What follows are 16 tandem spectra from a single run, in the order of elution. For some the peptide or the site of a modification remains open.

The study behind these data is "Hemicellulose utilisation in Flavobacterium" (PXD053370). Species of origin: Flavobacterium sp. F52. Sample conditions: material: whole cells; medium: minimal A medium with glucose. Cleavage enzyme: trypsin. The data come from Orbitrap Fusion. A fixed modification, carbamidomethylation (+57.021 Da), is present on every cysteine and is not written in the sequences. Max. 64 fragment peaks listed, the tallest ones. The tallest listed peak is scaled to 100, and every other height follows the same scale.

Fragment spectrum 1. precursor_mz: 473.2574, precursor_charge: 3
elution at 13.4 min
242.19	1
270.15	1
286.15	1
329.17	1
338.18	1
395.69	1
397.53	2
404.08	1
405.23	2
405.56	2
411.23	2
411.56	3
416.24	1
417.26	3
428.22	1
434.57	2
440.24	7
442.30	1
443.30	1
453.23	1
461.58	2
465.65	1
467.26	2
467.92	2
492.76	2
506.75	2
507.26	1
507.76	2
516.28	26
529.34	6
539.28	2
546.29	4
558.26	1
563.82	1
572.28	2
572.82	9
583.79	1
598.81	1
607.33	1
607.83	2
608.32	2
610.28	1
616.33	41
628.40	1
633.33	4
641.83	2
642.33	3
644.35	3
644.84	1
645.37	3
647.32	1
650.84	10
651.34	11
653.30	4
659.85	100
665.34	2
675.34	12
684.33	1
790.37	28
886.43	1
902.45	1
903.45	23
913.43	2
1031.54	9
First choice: VSSIKIDEENKR
Assignment confidence: 0.99
Modified residues: none | Source protein: Transcription termination/antitermination protein NusA (nusA, A0AAC9GH58)
Assigned peaks: 659.85: y11^2; 616.33: y10^2; 790.37: y6; 516.28: y8^2; 903.45: y7; 675.34: y5; 651.34: y11-NH3^2; 650.84: y11-H2O^2; 1031.54: y8; 572.82: y9^2; 440.24: y11^3; 546.29: y4; 417.26: y3; 507.76: y8-NH3^2; 467.26: precursor-H2O^3; 411.23: y10^3; 338.18: y5^2; 329.17: y5-H2O^2; 628.40: b6; 242.19: int. IK; 428.22: b8-NH3^2; 563.82: y9-H2O^2; 886.43: y7-NH3; 607.33: y10-H2O^2

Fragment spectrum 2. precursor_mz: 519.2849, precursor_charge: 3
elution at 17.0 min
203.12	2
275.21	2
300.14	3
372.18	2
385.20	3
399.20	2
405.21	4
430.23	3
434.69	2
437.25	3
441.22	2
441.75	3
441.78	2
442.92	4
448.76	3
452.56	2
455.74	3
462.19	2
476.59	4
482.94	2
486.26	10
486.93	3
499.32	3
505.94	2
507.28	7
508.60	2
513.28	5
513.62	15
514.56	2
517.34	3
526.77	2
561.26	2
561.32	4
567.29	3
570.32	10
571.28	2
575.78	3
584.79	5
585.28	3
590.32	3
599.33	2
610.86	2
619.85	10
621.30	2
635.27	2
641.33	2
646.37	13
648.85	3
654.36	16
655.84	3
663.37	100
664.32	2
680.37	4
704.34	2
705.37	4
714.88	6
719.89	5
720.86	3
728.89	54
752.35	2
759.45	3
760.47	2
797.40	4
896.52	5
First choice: VMSVKDHIEEIKK
Assignment confidence: 0.99
Modified residues: none
Assigned peaks: 663.37: y11^2; 728.89: y12^2; 654.36: y11-H2O^2; 513.62: precursor-NH3^3; 646.37: y5; 570.32: y9^2; 486.26: y12^3; 619.85: y10^2; 513.28: precursor-H2O^3; 896.52: y7; 719.89: y12-H2O^2; 584.79: b10^2; 561.32: y9-H2O^2; 705.37: b12^2; 797.40: b7; 300.14: b3-H2O; 448.76: y7^2; 499.32: y4-H2O; 455.74: b8^2; 575.78: b10-H2O^2; 430.23: int. SVKD; 517.34: y4; 275.21: y2; 399.20: b7^2; 641.33: b11^2; 372.18: int. IEE

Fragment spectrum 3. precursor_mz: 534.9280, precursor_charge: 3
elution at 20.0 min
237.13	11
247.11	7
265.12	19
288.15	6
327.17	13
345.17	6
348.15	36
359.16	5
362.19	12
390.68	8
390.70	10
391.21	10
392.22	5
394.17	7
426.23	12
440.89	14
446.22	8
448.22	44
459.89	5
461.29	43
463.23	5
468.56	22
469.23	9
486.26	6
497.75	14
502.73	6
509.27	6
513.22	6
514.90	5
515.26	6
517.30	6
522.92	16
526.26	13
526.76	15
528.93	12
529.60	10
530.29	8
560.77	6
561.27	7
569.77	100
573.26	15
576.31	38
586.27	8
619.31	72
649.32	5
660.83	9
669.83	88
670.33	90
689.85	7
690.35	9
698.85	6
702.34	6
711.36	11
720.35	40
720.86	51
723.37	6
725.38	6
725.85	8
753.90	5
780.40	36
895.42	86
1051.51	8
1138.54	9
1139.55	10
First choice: YTTVSGVDGFDGTRK
Assignment confidence: 0.99
Modified residues: none
Assigned peaks: 569.77: y11^2; 670.33: y13^2+i; 669.83: y13^2; 895.42: y8; 619.31: y12^2; 720.86: y14^2+i; 448.22: y8^2; 461.29: y4; 720.35: y14^2; 576.31: y5; 348.15: b3-H2O; 780.40: y7; 265.12: b2; 526.76: y10^2+i; 497.75: y9^2; 526.26: y10^2; 528.93: precursor-H2O^3; 362.19: y6^2; 237.13: a2; 711.36: y14-H2O^2; 1139.55: y11+i; 391.21: y7^2+i; 390.70: y7^2; 660.83: y13-H2O^2; 1138.54: y11; 1051.51: y10; 247.11: b2-H2O; 561.27: y11-NH3^2; 288.15: int. TVS; 560.77: y11-H2O^2; 723.37: y6; 345.17: int. TVSG

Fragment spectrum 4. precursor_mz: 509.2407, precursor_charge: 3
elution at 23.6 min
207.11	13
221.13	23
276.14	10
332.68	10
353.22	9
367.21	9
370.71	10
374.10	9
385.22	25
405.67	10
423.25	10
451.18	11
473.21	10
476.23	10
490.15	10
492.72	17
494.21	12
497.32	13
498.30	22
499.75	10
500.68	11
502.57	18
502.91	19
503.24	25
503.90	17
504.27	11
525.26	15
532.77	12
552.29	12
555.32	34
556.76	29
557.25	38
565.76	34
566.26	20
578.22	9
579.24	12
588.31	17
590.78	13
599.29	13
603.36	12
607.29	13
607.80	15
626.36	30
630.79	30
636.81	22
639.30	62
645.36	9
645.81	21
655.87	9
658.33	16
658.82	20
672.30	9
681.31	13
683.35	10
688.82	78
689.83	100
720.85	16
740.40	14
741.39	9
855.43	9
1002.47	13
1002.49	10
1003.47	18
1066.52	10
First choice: FTFQM(ox)DNAGLTHK
Assignment confidence: 0.99
Modified residues: oxidation on M5
Assigned peaks: 689.83: y12^2; 639.30: y11^2; 557.25: y10-NH3^2; 565.76: y10^2; 555.32: y5; 626.36: y6; 630.79: y11-NH3^2; 556.76: y10-H2O^2; 385.22: y3; 503.24: precursor-H2O^3; 221.13: a2; 498.30: y4; 740.40: y7; 607.29: b5-CH4SO; 681.31: b12-H2O^2; 1002.47: y9; 1066.52: y10-CH4SO; 370.71: y7^2; 855.43: y8; 367.21: y3-H2O

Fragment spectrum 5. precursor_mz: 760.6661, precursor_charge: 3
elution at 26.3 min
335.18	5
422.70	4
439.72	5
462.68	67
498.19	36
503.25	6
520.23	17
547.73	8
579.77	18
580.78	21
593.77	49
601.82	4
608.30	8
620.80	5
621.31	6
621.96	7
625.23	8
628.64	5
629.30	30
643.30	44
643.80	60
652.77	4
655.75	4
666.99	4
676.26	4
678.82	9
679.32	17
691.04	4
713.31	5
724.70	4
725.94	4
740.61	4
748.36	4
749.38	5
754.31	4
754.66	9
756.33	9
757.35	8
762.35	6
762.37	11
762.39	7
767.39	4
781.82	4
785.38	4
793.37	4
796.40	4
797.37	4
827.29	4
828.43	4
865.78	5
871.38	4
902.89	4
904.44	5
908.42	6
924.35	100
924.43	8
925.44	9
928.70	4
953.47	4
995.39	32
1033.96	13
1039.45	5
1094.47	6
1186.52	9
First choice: MAVSHAQAGADFVAPSDMM(ox)DGR
Assignment confidence: 0.45
Next best: MAVSHAQAGADFVAPSDM(ox)MDGR (0.40)
Source protein: Delta-aminolevulinic acid dehydratase (hemB, A0AAC9CZC7)
Assigned peaks (first sequence): 924.35: y8; 462.68: y8^2; 643.80: b13^2+i; 593.77: b12^2; 643.30: b13^2; 498.19: y9^2; 995.39: y9; 520.23: b11^2; 1186.52: b12; 754.66: precursor-H2O^3; 678.82: b14^2; 925.44: b10+i; 547.73: y10^2; 924.43: b10; 625.23: y5; 762.35: b16-NH3^2; 1094.47: y10; 1039.45: b11; 827.29: y7

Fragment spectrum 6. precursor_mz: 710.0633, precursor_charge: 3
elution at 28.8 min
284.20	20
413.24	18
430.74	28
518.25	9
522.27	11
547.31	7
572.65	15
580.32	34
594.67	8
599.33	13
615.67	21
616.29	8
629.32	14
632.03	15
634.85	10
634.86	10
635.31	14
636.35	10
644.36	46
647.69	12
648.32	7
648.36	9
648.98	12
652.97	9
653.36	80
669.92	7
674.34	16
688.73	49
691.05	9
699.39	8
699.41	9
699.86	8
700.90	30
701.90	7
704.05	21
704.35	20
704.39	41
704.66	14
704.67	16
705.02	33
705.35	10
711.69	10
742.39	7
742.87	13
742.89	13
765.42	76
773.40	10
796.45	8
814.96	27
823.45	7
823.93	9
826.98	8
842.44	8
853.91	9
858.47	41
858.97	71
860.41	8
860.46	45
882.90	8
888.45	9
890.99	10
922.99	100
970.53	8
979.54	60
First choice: GIIESVELKGNKPQIIM(ox)SR
Assignment confidence: 0.99
Modified residues: oxidation on M17 | Source protein: Transcription termination/antitermination protein NusA (nusA, A0A444VV84)
Assigned peaks: 922.99: y16^2; 653.36: y17^3; 765.42: y13^2; 858.97: y15^2+i; 979.54: y17^2; 688.73: precursor-CH4SO^3; 644.36: y11^2; 860.46: y7; 858.47: y15^2; 704.39: precursor-NH3^3; 580.32: y10^2; 700.90: y12^2; 430.74: y7^2; 814.96: y14^2; 704.05: precursor-H2O^3; 284.20: b3; 413.24: b4; 599.33: b6; 522.27: y4; 634.86: b12^2; 890.99: y16-CH4SO^2; 691.05: y18^3; 699.41: y6-CH4SO; 842.44: y7-H2O; 823.45: b8-H2O

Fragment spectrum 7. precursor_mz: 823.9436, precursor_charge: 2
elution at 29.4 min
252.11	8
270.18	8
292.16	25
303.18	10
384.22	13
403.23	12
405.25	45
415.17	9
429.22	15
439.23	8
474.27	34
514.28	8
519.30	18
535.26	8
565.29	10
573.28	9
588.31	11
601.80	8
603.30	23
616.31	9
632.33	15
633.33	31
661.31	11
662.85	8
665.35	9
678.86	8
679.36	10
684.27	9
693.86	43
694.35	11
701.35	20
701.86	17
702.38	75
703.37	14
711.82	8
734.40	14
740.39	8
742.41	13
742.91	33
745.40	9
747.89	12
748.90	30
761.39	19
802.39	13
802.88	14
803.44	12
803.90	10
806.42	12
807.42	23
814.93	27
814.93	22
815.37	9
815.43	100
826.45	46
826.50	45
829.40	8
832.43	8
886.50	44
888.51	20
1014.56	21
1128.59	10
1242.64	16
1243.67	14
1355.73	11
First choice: YKLNNQAIVEAVER
Assignment confidence: 0.99
Modified residues: none
Assigned peaks: 815.43: precursor-NH3^2; 702.38: y6; 405.25: b3; 886.50: y8; 474.27: y4; 633.33: b5; 292.16: b2; 603.30: y5; 814.93: precursor-H2O^2; 1014.56: y9; 761.39: b6; 519.30: b4; 1242.64: y11; 742.41: y13^2; 403.23: y3; 1355.73: y12; 1128.59: y10; 616.31: b5-NH3; 514.28: b9-NH3^2; 832.43: b7

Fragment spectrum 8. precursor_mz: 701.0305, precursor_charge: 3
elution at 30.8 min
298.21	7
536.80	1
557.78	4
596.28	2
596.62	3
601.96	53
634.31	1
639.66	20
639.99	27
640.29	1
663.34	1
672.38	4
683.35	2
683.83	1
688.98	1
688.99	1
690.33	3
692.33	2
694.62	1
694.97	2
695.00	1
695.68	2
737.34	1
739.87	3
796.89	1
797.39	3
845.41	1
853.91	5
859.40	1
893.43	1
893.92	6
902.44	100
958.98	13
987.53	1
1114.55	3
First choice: AIIPNNINHPESEPMIVGR
Assignment confidence: 0.90
Modified residues: none | Source protein: Phosphomethylpyrimidine synthase (thiC, A0AAC9CY83)
Assigned peaks: 902.44: y16^2; 601.96: y16^3; 639.99: y17^3+i; 639.66: y17^3; 958.98: y17^2; 298.21: b3; 893.92: y16-NH3^2; 853.91: y15^2; 672.38: y6; 557.78: y10^2; 690.33: int. PNNINH; 739.87: y13^2; 1114.55: y10; 796.89: y14^2; 845.41: y15-NH3^2; 987.53: b9; 893.43: y16-H2O^2

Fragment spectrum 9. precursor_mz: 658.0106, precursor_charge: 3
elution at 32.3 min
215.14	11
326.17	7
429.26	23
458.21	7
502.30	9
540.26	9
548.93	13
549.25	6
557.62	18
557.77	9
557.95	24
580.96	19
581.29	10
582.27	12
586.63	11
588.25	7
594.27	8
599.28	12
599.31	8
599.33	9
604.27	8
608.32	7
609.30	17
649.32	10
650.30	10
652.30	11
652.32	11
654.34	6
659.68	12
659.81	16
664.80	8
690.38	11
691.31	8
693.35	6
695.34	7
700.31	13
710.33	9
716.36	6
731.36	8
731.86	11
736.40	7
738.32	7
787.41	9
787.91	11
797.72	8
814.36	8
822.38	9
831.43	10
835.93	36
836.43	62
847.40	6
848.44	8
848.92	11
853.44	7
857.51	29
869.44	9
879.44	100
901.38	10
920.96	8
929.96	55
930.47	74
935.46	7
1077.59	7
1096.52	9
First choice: ITSPIDMHGYPTTQAVIK
Assignment confidence: 0.90
Modified residues: none | Source protein: ADP-ribosylation/Crystallin J1 (NU08_1737, A0A444W0P6)
Assigned peaks: 879.44: y16^2; 930.47: y17^2+i; 836.43: y15^2+i; 929.96: y17^2; 835.93: y15^2; 857.51: y8; 557.95: y15^3+i; 429.26: y8^2; 557.62: y15^3; 215.14: b2; 787.91: y14^2+i; 586.63: y16^3; 787.41: y14^2; 920.96: y17-H2O^2; 594.27: int. PIDMH; 326.17: int. PID; 1077.59: y10; 549.25: b10-H2O^2

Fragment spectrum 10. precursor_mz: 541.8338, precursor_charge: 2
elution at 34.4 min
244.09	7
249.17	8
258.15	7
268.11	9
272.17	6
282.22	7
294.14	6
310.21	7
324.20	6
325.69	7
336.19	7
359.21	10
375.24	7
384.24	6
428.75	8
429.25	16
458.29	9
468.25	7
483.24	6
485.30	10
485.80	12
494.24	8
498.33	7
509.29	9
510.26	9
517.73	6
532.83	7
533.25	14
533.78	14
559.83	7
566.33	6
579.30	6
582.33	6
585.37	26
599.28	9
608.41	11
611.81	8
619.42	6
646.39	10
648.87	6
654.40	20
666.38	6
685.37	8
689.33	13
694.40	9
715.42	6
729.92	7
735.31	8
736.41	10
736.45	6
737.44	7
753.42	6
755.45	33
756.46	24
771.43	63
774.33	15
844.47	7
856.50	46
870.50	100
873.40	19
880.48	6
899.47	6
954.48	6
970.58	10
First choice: LVVGESLIPR
Assignment confidence: 0.90
Modified residues: none
Assigned peaks: 870.50: y8; 771.43: y7; 585.37: y5; 532.83: precursor-H2O^2; 498.33: y4; 272.17: y2; 753.42: y7-H2O

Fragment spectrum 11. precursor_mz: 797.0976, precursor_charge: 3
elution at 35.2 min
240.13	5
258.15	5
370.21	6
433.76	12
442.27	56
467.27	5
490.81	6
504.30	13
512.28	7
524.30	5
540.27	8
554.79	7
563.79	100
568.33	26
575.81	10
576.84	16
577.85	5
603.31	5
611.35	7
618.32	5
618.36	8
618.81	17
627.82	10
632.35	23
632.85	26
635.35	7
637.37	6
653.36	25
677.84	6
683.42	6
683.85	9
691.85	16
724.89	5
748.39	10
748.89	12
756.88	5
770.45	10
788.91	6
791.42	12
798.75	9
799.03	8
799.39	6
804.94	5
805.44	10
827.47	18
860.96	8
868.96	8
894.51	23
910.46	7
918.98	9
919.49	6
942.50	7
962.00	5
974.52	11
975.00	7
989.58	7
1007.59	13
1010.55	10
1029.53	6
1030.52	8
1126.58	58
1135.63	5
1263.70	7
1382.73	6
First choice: EKNPAIQIIGAQPSDGSQIPGIR
Assignment confidence: 0.99
Modified residues: none
Assigned peaks: 563.79: y11^2; 1126.58: y11; 442.27: y4; 632.85: b12^2+i; 568.33: b11^2; 653.36: b6; 632.35: b12^2; 894.51: b8; 827.47: y8; 618.81: y12-H2O^2; 691.85: y14^2; 504.30: b9^2; 1007.59: b9; 748.89: y15^2+i; 791.42: precursor-NH3^3; 974.52: b19^2; 748.39: y15^2; 627.82: y12^2; 805.44: y16^2+i; 770.45: y7; 868.96: y17^2; 540.27: b5; 635.35: b6-H2O; 554.79: y11-H2O^2; 989.58: b9-H2O; 942.50: y9; 1263.70: b12; 512.28: a5; 370.21: int. IGAQ; 1029.53: y10; 683.42: y6; 804.94: y16^2; 258.15: b2; 524.30: b10-NH3^2; 1135.63: b11; 240.13: b2-H2O

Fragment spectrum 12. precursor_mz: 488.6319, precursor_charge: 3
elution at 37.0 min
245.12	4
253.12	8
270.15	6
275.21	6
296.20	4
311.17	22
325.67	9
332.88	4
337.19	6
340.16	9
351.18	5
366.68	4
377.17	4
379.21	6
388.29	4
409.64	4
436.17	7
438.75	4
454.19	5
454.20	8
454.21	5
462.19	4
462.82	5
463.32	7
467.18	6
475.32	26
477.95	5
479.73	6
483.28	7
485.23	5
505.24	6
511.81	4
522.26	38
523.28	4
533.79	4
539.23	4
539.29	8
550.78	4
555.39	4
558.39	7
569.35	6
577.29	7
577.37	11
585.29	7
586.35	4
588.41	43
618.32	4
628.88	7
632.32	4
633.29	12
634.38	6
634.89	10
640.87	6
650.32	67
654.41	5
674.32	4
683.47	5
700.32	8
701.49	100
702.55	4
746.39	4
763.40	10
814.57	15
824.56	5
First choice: PVNPNQILLSLKK
Assignment confidence: 0.90
Modified residues: none
Assigned peaks: 701.49: y6; 650.32: b6; 588.41: y5; 522.26: b5; 475.32: y4; 311.17: b3; 814.57: y7; 633.29: b6-NH3; 577.37: y10^2; 763.40: b7; 340.16: int. PNQ; 454.20: int. NPNQ; 275.21: y2; 634.38: y11^2; 505.24: b5-NH3; 683.47: y6-H2O; 462.82: y8-H2O^2; 632.32: b6-H2O; 746.39: b7-NH3; 388.29: y3

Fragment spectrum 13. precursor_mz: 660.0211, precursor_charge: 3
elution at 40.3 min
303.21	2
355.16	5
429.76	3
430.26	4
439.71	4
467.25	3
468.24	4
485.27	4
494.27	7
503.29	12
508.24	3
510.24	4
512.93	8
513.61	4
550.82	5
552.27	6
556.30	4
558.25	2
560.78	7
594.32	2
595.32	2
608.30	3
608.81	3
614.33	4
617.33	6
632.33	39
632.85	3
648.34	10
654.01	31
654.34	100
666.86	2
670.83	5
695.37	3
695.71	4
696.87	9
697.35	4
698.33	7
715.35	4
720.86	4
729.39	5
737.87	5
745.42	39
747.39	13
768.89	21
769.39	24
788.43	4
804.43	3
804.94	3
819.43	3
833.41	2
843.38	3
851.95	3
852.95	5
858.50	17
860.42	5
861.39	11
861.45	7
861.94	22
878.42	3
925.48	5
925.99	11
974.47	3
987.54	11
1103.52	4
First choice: QKDLTEYLELLEEAKR
Assignment confidence: 0.99
Modified residues: none | Source protein: Threonine--tRNA ligase (thrS, A0ABY0M127)
Assigned peaks: 654.34: precursor-NH3^3; 632.33: y5; 745.42: y6; 654.01: precursor-H2O^3; 858.50: y7; 747.39: y12^2; 503.29: y4; 987.54: y8; 861.39: b7-NH3; 696.87: y11^2; 494.27: y8^2; 861.45: y14^2; 560.78: b9^2; 698.33: b6-NH3; 617.33: b10^2; 860.42: b7-H2O; 355.16: b3-NH3; 550.82: y9^2; 715.35: b6; 439.71: b7^2; 485.27: b4; 697.35: b6-H2O; 614.33: y5-H2O; 1103.52: b9-NH3; 468.24: b4-NH3; 878.42: b7; 608.81: b10-NH3^2; 429.76: y7^2; 974.47: b8-NH3; 467.25: b4-H2O; 303.21: y2

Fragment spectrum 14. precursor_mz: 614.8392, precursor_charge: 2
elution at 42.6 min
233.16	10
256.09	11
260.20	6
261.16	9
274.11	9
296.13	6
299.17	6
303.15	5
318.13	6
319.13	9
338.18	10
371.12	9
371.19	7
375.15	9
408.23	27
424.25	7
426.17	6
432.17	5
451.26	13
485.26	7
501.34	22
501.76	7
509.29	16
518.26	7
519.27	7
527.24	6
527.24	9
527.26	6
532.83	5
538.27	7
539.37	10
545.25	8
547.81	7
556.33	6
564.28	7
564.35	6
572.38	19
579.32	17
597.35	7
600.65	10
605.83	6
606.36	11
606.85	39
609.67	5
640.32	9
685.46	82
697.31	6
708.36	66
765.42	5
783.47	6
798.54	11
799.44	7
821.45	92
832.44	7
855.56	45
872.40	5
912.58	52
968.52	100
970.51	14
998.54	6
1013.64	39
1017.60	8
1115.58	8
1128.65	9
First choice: LFFIEQLYR
Assignment confidence: 0.70
Next best: LFFIEQIYR (0.30)
Assigned peaks (first sequence): 968.52: y7; 821.45: y6; 708.36: y5; 408.23: b3; 579.32: y4; 451.26: y3; 338.18: y2; 233.16: a2; 261.16: b2; 1115.58: y8; 371.19: int. IEQ; 518.26: int. FIEQ; 605.83: precursor-H2O^2

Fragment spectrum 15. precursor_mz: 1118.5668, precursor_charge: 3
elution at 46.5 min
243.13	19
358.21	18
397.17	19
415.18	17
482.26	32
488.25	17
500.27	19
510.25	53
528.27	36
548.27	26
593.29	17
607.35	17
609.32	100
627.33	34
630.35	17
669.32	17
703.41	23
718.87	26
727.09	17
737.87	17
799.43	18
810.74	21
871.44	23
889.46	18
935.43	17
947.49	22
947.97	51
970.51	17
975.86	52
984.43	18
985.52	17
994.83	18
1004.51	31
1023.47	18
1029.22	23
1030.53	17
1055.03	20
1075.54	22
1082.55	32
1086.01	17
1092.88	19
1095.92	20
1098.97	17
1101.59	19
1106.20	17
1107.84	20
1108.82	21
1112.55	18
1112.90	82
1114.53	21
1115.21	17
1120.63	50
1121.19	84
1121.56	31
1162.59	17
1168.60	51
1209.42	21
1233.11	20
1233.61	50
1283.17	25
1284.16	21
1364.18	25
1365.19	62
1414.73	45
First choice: ELGDIVYVEVETLDQTLDKDEVFGTVEAVK
Assignment confidence: 0.90
Modified residues: none
Assigned peaks: 609.32: b6-H2O; 1112.90: precursor-NH3^3; 510.25: b5-H2O; 1168.60: y21^2; 1233.61: y22^2+i; 528.27: b5; 627.33: b6; 718.87: y13^2; 1364.18: y24^2; 1075.54: y29^3; 1233.11: y22^2; 243.13: b2; 397.17: b4-H2O; 889.46: b8; 1112.55: precursor-H2O^3; 415.18: b4

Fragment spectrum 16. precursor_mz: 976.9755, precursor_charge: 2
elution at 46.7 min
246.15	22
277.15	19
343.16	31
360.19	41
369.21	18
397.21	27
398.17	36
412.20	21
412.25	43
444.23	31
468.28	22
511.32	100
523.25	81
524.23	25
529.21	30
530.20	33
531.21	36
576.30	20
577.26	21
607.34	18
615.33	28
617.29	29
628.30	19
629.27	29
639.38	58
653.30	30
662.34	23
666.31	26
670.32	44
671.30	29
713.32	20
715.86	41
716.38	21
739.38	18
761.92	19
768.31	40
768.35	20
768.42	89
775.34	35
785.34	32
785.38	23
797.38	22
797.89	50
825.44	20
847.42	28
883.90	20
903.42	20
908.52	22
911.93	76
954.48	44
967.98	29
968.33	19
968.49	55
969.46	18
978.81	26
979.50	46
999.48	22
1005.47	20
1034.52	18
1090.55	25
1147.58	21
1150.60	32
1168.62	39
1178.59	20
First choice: AIVQVQEGETIDFYNNI
Assignment confidence: 0.99
Modified residues: none | Source protein: Large ribosomal subunit protein uL23 (rplW, A0A1G5J825)
Assigned peaks: 511.32: b5; 768.42: b7; 523.25: y4; 639.38: b6; 670.32: y5; 954.48: b9; 412.25: b4; 360.19: y3; 768.31: y6-NH3; 1168.62: b11; 785.34: y6; 1150.60: b11-H2O; 343.16: y3-NH3; 653.30: y5-NH3; 967.98: precursor-H2O^2; 999.48: y8; 246.15: y2; 825.44: b8